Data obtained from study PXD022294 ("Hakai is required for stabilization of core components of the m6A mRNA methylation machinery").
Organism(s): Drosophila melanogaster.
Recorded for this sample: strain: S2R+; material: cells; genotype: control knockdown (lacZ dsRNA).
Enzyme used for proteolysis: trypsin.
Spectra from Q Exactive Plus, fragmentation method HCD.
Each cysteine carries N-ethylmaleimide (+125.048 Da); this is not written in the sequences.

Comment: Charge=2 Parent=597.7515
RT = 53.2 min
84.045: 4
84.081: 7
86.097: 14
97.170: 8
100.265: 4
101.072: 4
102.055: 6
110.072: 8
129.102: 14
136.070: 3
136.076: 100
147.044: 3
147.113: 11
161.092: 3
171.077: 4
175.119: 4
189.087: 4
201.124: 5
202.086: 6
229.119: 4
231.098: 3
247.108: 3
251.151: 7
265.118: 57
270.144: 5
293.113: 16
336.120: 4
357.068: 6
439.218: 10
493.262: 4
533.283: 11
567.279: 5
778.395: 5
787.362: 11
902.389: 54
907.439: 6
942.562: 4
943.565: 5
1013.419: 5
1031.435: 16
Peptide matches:
  YEDGYQYEK, 99%
PTMs: none
Theoretical neutral mass: 1193.4877 Da
Precursor mass error: +0.6 ppm
Share of listed intensity explained: 71%
Cleavages seen: 6 of 8
Protein's organism: Drosophila melanogaster
Measured neutral mass: 1193.488 Da
Stretches of unproven order: G4-Y5, Y7-E8
Fragment annotation:
84.045: 4 E-H2O immonium
84.081: 7 K-NH3 immonium
86.097: 14 unassigned
97.170: 8 unassigned
100.265: 4 unassigned
101.072: 4 Q immonium
102.055: 6 E immonium
110.072: 8 unassigned
129.102: 14 y1-H2O+
136.070: 3 unassigned
136.076: 100 Y immonium
147.044: 3 unassigned
147.113: 11 y1+
161.092: 3 unassigned
171.077: 4 unassigned
175.119: 4 unassigned
189.087: 4 unassigned
201.124: 5 unassigned
202.086: 6 unassigned
229.119: 4 unassigned
231.098: 3 unassigned
247.108: 3 unassigned
251.151: 7 unassigned
265.118: 57 a2+
270.144: 5 unassigned
293.113: 16 b2+
336.120: 4 int. DGY
357.068: 6 unassigned
439.218: 10 y3+
493.262: 4 unassigned
533.283: 11 unassigned
567.279: 5 y4+
778.395: 5 unassigned
787.362: 11 y6+
902.389: 54 y7+
907.439: 6 unassigned
942.562: 4 unassigned
943.565: 5 unassigned
1013.419: 5 y8-H2O+
1031.435: 16 y8+